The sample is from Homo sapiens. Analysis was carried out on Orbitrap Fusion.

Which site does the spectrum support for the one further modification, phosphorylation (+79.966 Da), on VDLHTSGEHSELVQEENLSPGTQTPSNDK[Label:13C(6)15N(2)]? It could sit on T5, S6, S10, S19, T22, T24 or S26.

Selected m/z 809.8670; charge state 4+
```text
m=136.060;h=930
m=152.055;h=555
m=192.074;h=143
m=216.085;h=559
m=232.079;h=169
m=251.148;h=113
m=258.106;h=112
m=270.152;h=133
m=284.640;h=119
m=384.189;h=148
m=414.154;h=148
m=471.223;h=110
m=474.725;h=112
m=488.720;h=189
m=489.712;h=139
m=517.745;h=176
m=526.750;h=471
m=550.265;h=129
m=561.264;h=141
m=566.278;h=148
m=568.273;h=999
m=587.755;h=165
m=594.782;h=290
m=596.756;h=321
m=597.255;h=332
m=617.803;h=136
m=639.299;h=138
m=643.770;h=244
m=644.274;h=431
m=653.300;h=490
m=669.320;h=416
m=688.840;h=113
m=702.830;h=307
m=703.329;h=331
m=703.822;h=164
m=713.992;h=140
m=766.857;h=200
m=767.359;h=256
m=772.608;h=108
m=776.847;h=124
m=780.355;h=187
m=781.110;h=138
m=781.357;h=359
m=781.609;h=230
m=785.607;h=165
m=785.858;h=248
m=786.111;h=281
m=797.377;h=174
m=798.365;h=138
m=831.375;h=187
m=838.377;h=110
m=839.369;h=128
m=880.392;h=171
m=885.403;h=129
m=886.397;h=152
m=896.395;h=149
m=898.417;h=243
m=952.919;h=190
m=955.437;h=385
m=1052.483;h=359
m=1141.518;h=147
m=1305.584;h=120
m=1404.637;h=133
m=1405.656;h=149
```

ion(s): y10(2+) at 526.750, y9 at 955.437 and y10 at 1052.483 | fits: S19 | does not fit: T22. y10(2+) at 526.750, y6 at 669.320 and y9 at 955.437 can be explained by S19 but not by T24. The modification must be on S19, not on S26, to fit y10(2+) at 526.750, y5 at 568.273 and y6 at 669.320. Modification site S19, peptide VDLHTSGEHSELVQEENLS[Phospho]PGTQTPSNDK[Label:13C(6)15N(2)].

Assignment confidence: 0.99
Annotated peaks: y5 (568.273), b6 (653.300), y10(2+) (526.750), y6 (669.320), y9 (955.437), y10 (1052.483), b11(2+) isotope (597.255), b13(2+) isotope (703.329), b11(2+) (596.756), b13(2+) (702.830), b14(2+) isotope (767.359), y8 (898.417), b14(2+) (766.857), b17(2+) (952.919), b9(2+) (488.720), b15(2+) (831.375), y10-18(2+) (517.745), y7 (797.377), y8-18 (880.392), b11-18(2+) (587.755), b13(2+) 2nd isotope (703.822), b13 isotope (1405.656), y3 (384.189), b5 (566.278), int PSND (414.154), y11-98(2+) (561.264), y12-98(2+) (617.803), y2 (270.152), b13 (1404.637), y5-18 (550.265), b8 (839.369), b12 (1305.584), y5(2+) (284.640), int LH (251.148), int QE (258.106), y4 (471.223)